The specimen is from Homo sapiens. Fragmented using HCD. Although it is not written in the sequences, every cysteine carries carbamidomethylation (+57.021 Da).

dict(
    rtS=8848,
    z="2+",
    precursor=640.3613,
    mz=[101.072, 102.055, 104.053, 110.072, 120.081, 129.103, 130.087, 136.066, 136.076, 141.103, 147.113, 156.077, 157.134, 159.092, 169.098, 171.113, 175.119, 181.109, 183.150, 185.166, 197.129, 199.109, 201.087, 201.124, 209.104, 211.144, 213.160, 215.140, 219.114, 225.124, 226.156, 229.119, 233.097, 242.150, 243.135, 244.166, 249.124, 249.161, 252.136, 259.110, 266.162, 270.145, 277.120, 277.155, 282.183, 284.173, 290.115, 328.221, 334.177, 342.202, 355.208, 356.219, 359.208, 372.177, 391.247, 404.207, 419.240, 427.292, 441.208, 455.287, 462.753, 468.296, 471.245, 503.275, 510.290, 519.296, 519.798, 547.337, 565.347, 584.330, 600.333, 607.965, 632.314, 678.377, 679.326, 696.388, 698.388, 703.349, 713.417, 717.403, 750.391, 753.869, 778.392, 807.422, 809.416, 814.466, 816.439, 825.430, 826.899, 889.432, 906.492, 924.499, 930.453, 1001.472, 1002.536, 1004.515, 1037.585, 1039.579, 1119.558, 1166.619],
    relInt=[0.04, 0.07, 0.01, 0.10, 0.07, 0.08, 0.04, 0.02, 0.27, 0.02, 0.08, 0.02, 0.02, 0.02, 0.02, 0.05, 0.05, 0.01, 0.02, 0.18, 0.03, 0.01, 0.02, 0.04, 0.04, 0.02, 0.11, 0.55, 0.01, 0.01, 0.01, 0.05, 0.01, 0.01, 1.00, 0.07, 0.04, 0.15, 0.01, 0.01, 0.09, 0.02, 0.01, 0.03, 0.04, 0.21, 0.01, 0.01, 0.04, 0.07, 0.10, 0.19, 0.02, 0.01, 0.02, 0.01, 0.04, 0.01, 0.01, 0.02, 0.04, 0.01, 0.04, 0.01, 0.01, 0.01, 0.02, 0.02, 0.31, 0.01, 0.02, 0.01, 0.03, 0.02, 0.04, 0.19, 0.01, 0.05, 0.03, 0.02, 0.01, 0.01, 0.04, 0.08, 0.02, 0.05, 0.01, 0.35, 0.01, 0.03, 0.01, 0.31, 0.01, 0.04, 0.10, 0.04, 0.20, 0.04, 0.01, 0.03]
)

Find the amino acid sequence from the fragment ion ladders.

The precursor sits at m/z 640.3613 with charge 2+, so the neutral mass is 1278.708 Da.

y-ion ladder, read starting at the C-terminus, from H2O plus a proton (19.018):
y1 147.113: +128.095 = K
y2 284.173: +137.060 = H
y3 355.208: +71.035 = A
y4 468.296: +113.088 = L/I
y5 565.347: +97.051 = P
y6 696.388: +131.041 = M
y7 825.430: +129.042 = E
y8 924.499: +99.069 = V
y9 1037.585: +113.086 = L/I
y10 1166.619: +129.034 = a gap consistent with E
MH+ exceeds the last y ion by 113.10, corresponding to L/I

The b ladder begins at 1.007 (a proton) and is read from the N-terminus:
b2 243.135: +242.128 = possibly E + L/I, or K + N
b3 356.219: +113.084 = L/I
b4 455.287: +99.068 = V
b5 584.330: +129.043 = E

These steps get as far as L<gap 129.034>LVEMPLAHK, leaving the gaps open. Mass does not tell L from I, so L stands for either.

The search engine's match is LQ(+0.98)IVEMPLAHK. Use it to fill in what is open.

The gap of 129.034 is Q(+0.98), calculated 129.043.
Total: 1278.701 Da calculated, 1278.708 Da from the precursor.

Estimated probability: 99%
Peaks accounted for:
m/z 243.14: b2
m/z 215.14: a2
m/z 825.43: y7
m/z 565.35: y5
m/z 924.50: y8
m/z 284.17: y2
m/z 1037.59: y9
m/z 356.22: b3
m/z 696.39: y6
m/z 185.17: internal-IV-CO
m/z 213.16: internal-IV
m/z 110.07: Imm-H
m/z 355.21: y3
m/z 266.16: y2-H2O
m/z 807.42: y7-H2O
m/z 129.10: y1-H2O
m/z 147.11: y1
m/z 102.06: Imm-E
m/z 342.20: internal-Q(+0.98)IV
m/z 229.12: internal-VE
m/z 130.09: y1-NH3
m/z 471.25: internal-Q(+0.98)IVE
m/z 209.10: internal-AH
m/z 201.12: internal-VE-CO
m/z 282.18: internal-PLA
m/z 462.75: y8 2+
m/z 419.24: internal-PLAH
m/z 1166.62: y10
m/z 183.15: internal-PL-CO
m/z 455.29: b4
m/z 519.80: y9 2+ isotope
m/z 211.14: internal-PL
m/z 519.30: y9 2+
m/z 584.33: b5
m/z 510.29: y9-H2O 2+
m/z 225.12: b2-H2O
m/z 181.11: internal-AH-CO
m/z 104.05: Imm-M
m/z 906.49: y8-H2O
m/z 427.29: a4
m/z 328.22: a3
m/z 468.30: y4